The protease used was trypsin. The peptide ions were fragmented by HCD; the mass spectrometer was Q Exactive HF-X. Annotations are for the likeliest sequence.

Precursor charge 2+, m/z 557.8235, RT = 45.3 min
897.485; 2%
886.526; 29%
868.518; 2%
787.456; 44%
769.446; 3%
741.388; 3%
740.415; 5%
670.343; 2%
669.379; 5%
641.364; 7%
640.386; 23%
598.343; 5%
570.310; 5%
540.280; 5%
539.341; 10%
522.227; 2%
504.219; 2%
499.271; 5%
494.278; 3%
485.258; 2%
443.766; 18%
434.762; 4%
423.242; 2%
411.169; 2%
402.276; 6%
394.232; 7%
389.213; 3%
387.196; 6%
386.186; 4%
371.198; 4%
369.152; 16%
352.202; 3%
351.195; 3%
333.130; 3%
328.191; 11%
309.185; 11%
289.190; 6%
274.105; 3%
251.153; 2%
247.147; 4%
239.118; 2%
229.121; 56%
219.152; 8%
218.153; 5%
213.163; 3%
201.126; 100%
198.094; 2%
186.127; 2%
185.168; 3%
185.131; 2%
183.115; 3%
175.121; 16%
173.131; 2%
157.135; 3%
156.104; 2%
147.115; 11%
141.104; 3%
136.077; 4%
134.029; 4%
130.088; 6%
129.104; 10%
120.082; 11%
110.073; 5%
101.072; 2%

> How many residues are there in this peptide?
Number of residues: 10.

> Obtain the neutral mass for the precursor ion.
1113.632 Da, i.e. (m/z − 1.00728) × 2.

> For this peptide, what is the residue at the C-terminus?
It is lysine (K).

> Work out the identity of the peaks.
110.073 → imm(H)
120.082 → imm(F)
129.104 → y1-H2O
130.088 → y1-NH3
147.115 → y1
157.135 → internal-LA-CO
185.131 → internal-LA
185.168 → internal-IV-CO
201.126 → a2
213.163 → internal-IV
218.153 → y2
219.152 → internal-VF-CO
229.121 → b2
239.118 → internal-TH
247.147 → internal-VF
251.153 → internal-HL
289.190 → y3
328.191 → b3
352.202 → internal-THL
386.186 → internal-FTH
394.232 → y7++
402.276 → y4
423.242 → internal-THLA
434.762 → y8-H2O++
443.766 → y8++
485.258 → internal-VFTH
499.271 → internal-FTHL
539.341 → y5
640.386 → y6
769.446 → y7-H2O
787.456 → y7
868.518 → y8-H2O
886.526 → y8

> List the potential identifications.
1. DIVFTHLAAK, very strong, 99%

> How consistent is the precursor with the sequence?
Theoretical m/z 557.8164; mass error +12.7 ppm.